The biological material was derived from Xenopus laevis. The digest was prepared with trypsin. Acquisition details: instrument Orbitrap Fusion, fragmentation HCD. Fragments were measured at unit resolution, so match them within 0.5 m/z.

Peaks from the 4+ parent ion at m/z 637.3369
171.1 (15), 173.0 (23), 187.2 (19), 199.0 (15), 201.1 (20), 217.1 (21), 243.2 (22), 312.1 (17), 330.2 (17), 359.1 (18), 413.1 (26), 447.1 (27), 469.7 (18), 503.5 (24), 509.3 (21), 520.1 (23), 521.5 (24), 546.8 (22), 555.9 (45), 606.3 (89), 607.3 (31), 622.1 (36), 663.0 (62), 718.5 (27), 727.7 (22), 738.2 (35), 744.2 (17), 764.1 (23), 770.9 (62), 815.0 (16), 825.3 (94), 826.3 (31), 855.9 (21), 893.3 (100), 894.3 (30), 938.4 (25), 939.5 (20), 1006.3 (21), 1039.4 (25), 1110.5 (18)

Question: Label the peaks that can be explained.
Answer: 359.1 = y3, 738.2 = y6, 825.3 = y7, 413.1 = y7 2+, 938.4 = y8, 469.7 = y8 2+, 1039.4 = y9, 520.1 = y9 2+, 1110.5 = y10, 555.9 = y10 2+, 606.3 = y11 2+, 663.0 = y12 2+, 727.7 = y13 2+, 770.9 = y14 2+, 622.1 = b5, 764.1 = b7, 893.3 = b8, 447.1 = b8 2+, 1006.3 = b9, 503.5 = b9 2+, 826.3 = y7 M+1, 894.3 = b8 M+1

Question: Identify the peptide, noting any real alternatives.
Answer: NQEHLAAELSELTATISHLEIAR (0.99)

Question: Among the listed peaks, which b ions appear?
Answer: b5, b7, b8 and b9.

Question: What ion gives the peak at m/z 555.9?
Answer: m/z 555.9 represents y10 2+, namely the last 10 residues (ATISHLEIAR), charge 2+.

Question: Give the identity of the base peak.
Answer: The ion observed at m/z 893.3 is b8. It represents the first 8 residues (NQEHLAAE), charge 1+.